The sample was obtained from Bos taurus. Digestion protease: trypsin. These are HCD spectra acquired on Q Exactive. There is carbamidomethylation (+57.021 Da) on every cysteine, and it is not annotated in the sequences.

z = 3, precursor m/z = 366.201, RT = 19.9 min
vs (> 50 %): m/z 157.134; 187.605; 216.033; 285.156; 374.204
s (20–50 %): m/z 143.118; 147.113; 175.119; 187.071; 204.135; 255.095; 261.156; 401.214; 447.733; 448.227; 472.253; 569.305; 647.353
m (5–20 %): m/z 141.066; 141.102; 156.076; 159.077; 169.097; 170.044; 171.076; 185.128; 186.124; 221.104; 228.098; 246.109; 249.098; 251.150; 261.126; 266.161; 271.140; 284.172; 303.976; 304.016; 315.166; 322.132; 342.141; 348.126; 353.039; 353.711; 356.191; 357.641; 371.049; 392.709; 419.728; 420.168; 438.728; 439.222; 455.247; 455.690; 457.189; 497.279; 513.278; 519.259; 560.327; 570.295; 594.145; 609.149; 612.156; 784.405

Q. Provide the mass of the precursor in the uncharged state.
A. From (m/z − 1.00728) × 3 we get 1095.581 Da.

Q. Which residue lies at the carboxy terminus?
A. That is lysine (K).

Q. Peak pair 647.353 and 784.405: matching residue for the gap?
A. Taking the difference yields 137.052, in agreement with histidine (H), residue mass 137.059.

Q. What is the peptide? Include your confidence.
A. ALQHSYLHK
Match confidence: firm
Competing matches: nothing close

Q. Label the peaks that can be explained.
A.
157.134  a2
147.113  y1
447.733  y7-H2O++
647.353  y5
448.227  y7-NH3++
513.278  y8++
784.405  y6
284.172  y2
392.709  y6++
266.161  y2-H2O
185.128  b2
519.259  b5-H2O
560.327  y4

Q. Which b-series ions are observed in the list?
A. b2.

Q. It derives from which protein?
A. Cyclin-dependent kinase 4 (CDK4, Q32KY4), residues 289 to 297.

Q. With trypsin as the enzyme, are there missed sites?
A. None present.